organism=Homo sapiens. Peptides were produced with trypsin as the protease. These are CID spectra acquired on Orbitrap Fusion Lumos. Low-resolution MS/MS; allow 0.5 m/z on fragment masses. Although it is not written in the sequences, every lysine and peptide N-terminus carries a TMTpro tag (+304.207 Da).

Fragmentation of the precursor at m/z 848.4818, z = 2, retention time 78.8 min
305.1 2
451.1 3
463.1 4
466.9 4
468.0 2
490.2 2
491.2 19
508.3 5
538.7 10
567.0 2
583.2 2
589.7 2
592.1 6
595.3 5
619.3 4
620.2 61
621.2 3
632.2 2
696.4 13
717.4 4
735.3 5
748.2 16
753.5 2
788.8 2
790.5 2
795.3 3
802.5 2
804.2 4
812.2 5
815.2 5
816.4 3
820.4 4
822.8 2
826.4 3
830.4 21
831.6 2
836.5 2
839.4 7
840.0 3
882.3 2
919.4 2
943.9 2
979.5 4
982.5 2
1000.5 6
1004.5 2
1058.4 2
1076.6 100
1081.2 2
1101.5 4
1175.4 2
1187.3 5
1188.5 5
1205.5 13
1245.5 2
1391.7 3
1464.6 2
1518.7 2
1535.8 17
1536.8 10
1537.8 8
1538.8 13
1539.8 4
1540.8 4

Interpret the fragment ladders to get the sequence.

The precursor has m/z 848.4818 and charge 2+, which gives a neutral mass of 1694.949 Da.

For the y series, read from the C-terminus and start from water plus a proton (19.018):
y1 451.1: +432.1 = K(+304.21)
y2 508.3: +57.2 = G
y3 595.3: +87.0 = S
y4 696.4: +101.1 = T
y5 795.3: +98.9 = V
y7 979.5: +184.2 = tentatively A + L/I, or P + S, order unknown
y8 1076.6: +97.1 = P
y9 1205.5: +128.9 = E
MH+ - last y ion: 490.5 = W with the terminal +304.21

b series | from N-terminus | start H+ (1.007):
b1 491.2: +490.2 = W with the terminal +304.21
b2 620.2: +129.0 = E
b3 717.4: +97.2 = P
b(n) 1000.5: +283.1 = tentatively P + W, order unknown
b(n) 1101.5: +101.0 = T
b(n) 1245.5: +144.0 = tentatively G + S, order unknown
Subtracting water and the last b ion from MH+: 432.4 = K(+304.21)

Together the steps give WEP<gap 184.2>VTSGK, with each open stretch written as its mass.

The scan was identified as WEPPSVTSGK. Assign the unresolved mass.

Gap 184.2 -> PS (184.085)
Its calculated mass is 1694.949 Da, and the precursor gives 1694.949.

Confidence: almost certain, 99%
Marked peaks: 451.1 [y1+] | 463.1 [a1+] | 491.2 [b1+] | 508.3 [y2+] | 538.7 [y8++] | 595.3 [y3+] | 620.2 [b2+] | 621.2 [b2+ isotope] | 696.4 [y4+] | 717.4 [b3+] | 795.3 [y5+] | 839.4 [precursor-H2O++] | 979.5 [y7+] | 982.5 [b6-H2O+] | 1000.5 [b6+] | 1076.6 [y8+] | 1101.5 [b7+] | 1205.5 [y9+] | 1245.5 [b9+]